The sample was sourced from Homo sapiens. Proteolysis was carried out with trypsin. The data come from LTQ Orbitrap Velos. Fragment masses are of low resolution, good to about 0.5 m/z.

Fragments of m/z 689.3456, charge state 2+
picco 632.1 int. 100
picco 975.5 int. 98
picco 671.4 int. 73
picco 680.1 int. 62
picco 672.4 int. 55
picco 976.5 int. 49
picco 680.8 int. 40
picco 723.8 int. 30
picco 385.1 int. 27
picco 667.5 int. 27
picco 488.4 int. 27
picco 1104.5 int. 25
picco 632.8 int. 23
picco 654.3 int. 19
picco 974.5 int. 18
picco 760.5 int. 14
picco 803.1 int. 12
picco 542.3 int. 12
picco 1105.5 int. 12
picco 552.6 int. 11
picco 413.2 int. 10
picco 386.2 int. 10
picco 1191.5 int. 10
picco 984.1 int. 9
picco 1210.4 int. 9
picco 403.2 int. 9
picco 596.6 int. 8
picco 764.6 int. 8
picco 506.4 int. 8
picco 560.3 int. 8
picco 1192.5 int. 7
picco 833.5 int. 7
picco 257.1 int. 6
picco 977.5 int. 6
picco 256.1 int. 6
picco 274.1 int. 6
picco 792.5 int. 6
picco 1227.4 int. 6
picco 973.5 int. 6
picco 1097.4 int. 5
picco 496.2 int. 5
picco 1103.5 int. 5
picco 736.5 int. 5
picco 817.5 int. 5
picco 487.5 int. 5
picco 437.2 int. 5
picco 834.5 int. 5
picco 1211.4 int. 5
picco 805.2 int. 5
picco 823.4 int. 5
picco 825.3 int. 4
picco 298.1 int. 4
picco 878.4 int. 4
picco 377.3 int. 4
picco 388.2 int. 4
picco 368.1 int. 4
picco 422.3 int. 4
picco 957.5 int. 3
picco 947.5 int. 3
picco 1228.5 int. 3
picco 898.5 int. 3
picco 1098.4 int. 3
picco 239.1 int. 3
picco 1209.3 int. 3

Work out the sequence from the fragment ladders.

Since the precursor at m/z 689.3456 has charge 2+, its neutral mass is 1376.677 Da.

y ladder, read from the C-terminal end, beginning with water plus a proton (19.018):
y ion 377.3: +358.3 = a gap of unknown composition
y ion 506.4: +129.1 = E
y ion 764.6: +258.2 = a gap consistent with E + E
y ion 878.4: +113.8 = N
y ion 975.5: +97.1 = P
y ion 1104.5: +129.0 = E
y ion 1191.5: +87.0 = S
Interval from the last y ion to the full peptide (MH+): 186.2 = W

The b series is read from the N-terminus and starts from a proton (1.007):
b2 274.1: +273.1 = possibly C(+57.02) + L/I, or S + W
b3 403.2: +129.1 = E
b ion 1227.4: +824.2 = a gap of unknown composition
Between the last b ion and the whole peptide (MH+ - H2O): 132.3 = a gap of unknown composition

Given the precursor mass, the b ion at 1227.4 and the y ion at 377.3 break bonds that are 226.0 apart: possibly E + P, or L/I + L/I

Putting the steps together: WSEPN{258.2}E{226.0}{132.3}. This is not a full sequence.

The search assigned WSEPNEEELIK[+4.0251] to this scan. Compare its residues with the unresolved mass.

Gap 258.2 -> EE (258.085)
Gap 226.0 -> LI (226.168)
Gap 132.3 -> K[+4.0251] (132.120)
Calculated mass 1376.676 Da; observed 1376.677 Da.

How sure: 0.99
Matched peaks:
b2-18: 256.1
b2: 274.1
y3: 377.3
b3-18: 385.1
b3-18 isotope: 386.2
b3: 403.2
y8^2 or y4-18: 488.4
y4: 506.4
y9^2: 552.6
y10^2: 596.6
prec-18^2: 680.1
y6: 764.6
y7: 878.4
y8-18: 957.5
y8: 975.5
y8 isotope: 976.5
b9-17: 1097.4
b9-17 isotope: 1098.4
y9: 1104.5
y9 isotope: 1105.5
y10: 1191.5
y10 isotope: 1192.5
b10-18: 1209.3
b10-17: 1210.4
b10-17 isotope: 1211.4
b10: 1227.4
b10 isotope: 1228.5